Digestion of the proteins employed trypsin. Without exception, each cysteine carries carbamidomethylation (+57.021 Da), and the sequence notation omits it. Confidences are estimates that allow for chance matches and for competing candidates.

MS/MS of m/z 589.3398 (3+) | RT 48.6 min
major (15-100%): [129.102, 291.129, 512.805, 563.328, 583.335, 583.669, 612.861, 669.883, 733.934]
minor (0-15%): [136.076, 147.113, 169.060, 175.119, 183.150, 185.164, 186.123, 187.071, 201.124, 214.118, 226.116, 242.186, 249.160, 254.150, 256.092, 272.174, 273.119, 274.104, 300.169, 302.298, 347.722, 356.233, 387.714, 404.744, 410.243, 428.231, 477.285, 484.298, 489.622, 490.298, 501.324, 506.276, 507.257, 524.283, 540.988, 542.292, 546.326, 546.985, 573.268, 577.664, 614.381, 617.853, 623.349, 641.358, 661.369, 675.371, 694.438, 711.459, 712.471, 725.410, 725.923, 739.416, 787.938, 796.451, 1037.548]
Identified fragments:
ion	m/z
y1	175.119
y4	501.324
y6	711.459
y6²⁺	356.233
y9²⁺	477.285
y10²⁺	512.805
y11²⁺	563.328
y12²⁺	612.861
y13²⁺	669.883
y14²⁺	733.934
y14³⁺	489.622
y16³⁺	546.326
b2	187.071
b5	542.292
b6	641.358
b16²⁺	796.451
y4-NH3	484.298
y6-NH3	694.438
y6-NH3²⁺	347.722
y7-NH3²⁺	404.744
y13-NH3²⁺	661.369
y14-NH3²⁺	725.410
b2-H2O	169.060
b4-H2O	410.243
b5-H2O	524.283
b6-H2O	623.349
b11-H2O	1037.548
b16-NH3²⁺	787.938
prec-H2O³⁺	583.335
prec-NH3³⁺	583.669
int(NV-CO)	186.123
int(VT)	201.124
int(NV)	214.118
int(LK)	242.186
Putative peptide: EGLKNVTAGANPIGIRR
How sure: 99%
PTMs: none; Monoisotopic mass: 1764.9959 Da; Precursor error: +1.0 ppm; Neutral mass: 1764.998 Da; Residues the ladder does not order: G9-N11, P12-I13, G14-R16